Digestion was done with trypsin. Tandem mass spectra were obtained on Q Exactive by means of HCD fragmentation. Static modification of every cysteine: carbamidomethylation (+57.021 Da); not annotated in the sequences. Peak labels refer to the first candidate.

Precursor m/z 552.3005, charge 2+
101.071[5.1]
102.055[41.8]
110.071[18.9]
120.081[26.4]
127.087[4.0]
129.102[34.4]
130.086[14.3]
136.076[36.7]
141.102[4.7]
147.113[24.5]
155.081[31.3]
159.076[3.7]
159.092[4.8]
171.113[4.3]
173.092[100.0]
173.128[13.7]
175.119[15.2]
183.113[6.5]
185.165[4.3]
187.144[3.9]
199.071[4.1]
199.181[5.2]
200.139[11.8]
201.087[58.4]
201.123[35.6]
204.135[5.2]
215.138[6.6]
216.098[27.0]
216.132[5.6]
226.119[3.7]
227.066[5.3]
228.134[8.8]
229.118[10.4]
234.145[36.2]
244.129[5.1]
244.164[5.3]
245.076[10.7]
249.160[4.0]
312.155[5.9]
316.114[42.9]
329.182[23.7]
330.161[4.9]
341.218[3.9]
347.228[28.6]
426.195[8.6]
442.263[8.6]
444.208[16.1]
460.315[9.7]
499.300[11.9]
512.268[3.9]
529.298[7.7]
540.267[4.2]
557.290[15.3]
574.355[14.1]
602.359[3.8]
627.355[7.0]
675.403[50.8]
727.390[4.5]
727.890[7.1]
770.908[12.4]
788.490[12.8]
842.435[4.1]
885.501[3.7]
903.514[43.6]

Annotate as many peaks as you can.
147.113: y1 +K | 234.145: y2 +S | 347.228: y3 +L | 460.315: y4 +I | 574.355: y5 +N | 675.403: y6 +T | 788.490: y7 +I | 903.514: y8 +D | 201.087: b2 +AE | 316.114: b3 +D | 129.102: y1-H2O | 130.086: y1-NH3 | 216.132: y2-H2O | 885.501: y8-H2O | 173.092: a2 | 173.128: int LS-CO | 183.113: int LS-H2O | 187.144: int IT-CO | 200.139: int NI-CO | 201.123: int LS | 215.138: int IT | 216.098: int TN | 227.066: int ED-H2O | 228.134: int NI | 229.118: int DI | 245.076: int ED | 329.182: int ITN | 341.218: int NIL | 442.263: int ITNI | 444.208: int DITN | 102.055: E immonium

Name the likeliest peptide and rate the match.
AEDITNILSK [near certain]